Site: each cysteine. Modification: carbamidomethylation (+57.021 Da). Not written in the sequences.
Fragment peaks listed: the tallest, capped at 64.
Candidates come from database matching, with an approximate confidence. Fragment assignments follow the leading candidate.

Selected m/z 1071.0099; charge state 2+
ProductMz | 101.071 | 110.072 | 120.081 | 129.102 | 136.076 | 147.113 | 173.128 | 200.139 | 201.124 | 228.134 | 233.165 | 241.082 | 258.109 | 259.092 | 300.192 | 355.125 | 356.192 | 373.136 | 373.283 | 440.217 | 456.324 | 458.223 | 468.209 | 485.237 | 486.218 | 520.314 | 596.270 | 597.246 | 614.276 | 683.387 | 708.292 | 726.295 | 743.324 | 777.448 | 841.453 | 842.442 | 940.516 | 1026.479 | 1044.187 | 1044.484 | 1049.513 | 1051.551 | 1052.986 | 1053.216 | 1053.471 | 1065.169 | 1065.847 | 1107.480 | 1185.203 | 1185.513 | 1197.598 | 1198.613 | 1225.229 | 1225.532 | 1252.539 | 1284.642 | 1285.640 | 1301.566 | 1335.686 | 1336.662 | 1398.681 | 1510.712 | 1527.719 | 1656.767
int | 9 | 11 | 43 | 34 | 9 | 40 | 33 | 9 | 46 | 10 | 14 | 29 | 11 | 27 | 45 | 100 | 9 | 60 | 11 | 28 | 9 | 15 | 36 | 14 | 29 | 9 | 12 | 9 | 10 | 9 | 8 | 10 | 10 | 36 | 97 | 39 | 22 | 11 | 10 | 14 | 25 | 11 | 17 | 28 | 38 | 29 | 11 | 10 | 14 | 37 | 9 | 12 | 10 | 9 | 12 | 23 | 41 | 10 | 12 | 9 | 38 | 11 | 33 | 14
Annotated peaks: 147.11 = y1, 373.28 = y3, 520.31 = y4, 683.39 = y5, 841.45 = y7, 940.52 = y8, 1197.60 = y10, 1284.64 = y11, 1398.68 = y12, 1527.72 = y13, 259.09 = b2, 373.14 = b3, 486.22 = b4, 614.28 = b5, 743.32 = b6, 129.10 = y1-H2O, 777.45 = y7-CH4SO, 1051.55 = y9-H2O, 1510.71 = y13-NH3, 241.08 = b2-H2O, 355.13 = b3-H2O, 468.21 = b4-H2O, 596.27 = b5-H2O, 597.25 = b5-NH3, 726.30 = b6-NH3, 458.22 = a4, 200.14 = internal NL-CO, 228.13 = internal NL, 258.11 = internal QE, 356.19 = internal NLQ, 485.24 = internal ENLQ, 101.07 = immonium Q, 136.08 = immonium Y
Plausible peptides:
#1 EENLQENSQEVGTYM(+15.99)LLK	99%
PTMs: oxidation on M15
Calculated monoisotopic mass: 2139.9994 Da
Explained intensity: 55%
Cleavages seen: 13 of 17
Organism: Homo sapiens
Neutral mass: 2140.005 Da

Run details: Sample: Homo sapiens. The protease here was trypsin. The fragmentation method was HCD.